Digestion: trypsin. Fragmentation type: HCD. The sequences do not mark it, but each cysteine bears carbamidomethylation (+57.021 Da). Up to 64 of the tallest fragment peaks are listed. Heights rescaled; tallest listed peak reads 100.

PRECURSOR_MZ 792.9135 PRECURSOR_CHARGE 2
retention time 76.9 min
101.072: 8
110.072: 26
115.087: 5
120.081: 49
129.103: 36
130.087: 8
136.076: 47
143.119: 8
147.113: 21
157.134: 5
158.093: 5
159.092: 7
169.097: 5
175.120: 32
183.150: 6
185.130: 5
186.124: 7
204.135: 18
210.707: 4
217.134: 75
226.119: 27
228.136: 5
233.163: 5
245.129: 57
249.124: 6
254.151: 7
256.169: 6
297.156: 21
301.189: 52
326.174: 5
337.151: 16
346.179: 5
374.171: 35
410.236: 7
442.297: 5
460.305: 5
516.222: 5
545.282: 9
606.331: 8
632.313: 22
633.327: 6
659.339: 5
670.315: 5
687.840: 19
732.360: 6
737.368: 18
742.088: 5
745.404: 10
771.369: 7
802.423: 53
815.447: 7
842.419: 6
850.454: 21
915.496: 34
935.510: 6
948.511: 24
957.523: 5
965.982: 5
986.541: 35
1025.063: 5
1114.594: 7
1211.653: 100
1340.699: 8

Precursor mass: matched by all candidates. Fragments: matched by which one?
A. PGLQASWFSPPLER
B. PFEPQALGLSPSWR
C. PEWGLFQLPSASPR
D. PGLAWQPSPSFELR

Result: B, PFEPQALGLSPSWR.

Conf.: near certain
Peak identities: 175.120 -> y1; 545.282 -> y4; 632.313 -> y5; 745.404 -> y6; 802.423 -> y7; 915.496 -> y8; 986.541 -> y9; 1114.594 -> y10; 1211.653 -> y11; 606.331 -> y11(2+); 1340.699 -> y12; 245.129 -> b2; 374.171 -> b3; 670.315 -> b6; 158.093 -> y1-NH3; 935.510 -> b9-H2O; 217.134 -> a2; 346.179 -> a3; 157.134 -> internal AL-CO; 185.130 -> internal AL; 226.119 -> internal PQ; 297.156 -> internal PQA; 101.072 -> Imm-Q; 120.081 -> Imm-F; 159.092 -> Imm-W